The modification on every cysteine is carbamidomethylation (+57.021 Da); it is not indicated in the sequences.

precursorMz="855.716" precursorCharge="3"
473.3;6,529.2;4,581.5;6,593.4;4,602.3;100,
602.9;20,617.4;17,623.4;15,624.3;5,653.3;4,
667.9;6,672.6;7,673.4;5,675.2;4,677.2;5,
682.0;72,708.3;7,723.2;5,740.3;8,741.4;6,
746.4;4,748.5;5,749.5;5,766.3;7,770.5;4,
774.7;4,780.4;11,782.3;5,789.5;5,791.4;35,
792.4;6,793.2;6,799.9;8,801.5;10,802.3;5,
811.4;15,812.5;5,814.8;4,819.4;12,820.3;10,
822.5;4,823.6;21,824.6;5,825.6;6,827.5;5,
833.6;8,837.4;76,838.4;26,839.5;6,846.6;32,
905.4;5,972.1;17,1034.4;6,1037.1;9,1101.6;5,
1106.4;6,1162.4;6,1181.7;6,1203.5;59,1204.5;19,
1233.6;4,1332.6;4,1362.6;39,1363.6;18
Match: LATHAEPGQEQAEPPQECVECGK (probable)
Monoisotopic mass: 2564.1272 Da
Explained intensity: 47%
Cleavages seen: 8 of 22
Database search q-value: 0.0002
Measured neutral mass: 2564.126 Da
Annotation: 1106.4 y9 | 1203.5 y10 | 602.3 y10^2 | 1332.6 y11 | 766.3 y13^2 | 972.1 y17^2 | 623.4 b6 | 905.4 b9 | 1034.4 b10 | 1233.6 b12 | 617.4 b12^2 | 1362.6 b13 | 682.0 b13^2 | 1037.1 b19^2 | 1101.6 b20^2 | 624.3 b6 13C | 1204.5 y10 13C | 1363.6 b13 13C

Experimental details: Mass spectrometer: Orbitrap Fusion ETD. Fragmentation method: CID. Fragment tolerance: 0.5 m/z. Origin: chemical peptide synthesis.